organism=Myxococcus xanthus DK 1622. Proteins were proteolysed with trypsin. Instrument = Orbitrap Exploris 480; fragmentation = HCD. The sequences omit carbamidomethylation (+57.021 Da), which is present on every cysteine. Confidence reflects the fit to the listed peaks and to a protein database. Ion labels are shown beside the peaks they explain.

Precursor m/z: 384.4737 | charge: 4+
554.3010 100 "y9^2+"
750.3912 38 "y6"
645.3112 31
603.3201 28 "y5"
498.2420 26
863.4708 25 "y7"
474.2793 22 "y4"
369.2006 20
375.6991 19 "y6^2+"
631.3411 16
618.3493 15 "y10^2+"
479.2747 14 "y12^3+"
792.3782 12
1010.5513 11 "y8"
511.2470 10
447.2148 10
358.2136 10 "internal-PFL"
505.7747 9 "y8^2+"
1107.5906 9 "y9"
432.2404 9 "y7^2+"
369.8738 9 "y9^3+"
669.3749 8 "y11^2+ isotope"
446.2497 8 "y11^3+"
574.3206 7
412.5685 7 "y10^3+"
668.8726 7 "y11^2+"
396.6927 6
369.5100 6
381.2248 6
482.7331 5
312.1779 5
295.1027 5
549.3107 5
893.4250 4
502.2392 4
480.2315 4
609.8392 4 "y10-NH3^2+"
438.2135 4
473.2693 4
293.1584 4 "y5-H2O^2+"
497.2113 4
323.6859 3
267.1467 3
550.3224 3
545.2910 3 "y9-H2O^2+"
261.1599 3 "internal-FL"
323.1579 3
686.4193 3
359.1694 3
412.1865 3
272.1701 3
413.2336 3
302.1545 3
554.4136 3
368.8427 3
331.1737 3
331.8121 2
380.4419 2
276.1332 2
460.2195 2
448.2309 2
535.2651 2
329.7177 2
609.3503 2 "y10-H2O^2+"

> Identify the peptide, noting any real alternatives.
VVTKPFLFEGNKR
Match probability: 99%

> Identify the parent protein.
Cell division protein FtsZ (ftsZ, Q1D0T7), residues 130 to 142.

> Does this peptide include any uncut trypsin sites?
1 found, after K12.

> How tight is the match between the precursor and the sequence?
Error -0.7 ppm vs. calculated m/z 384.4740.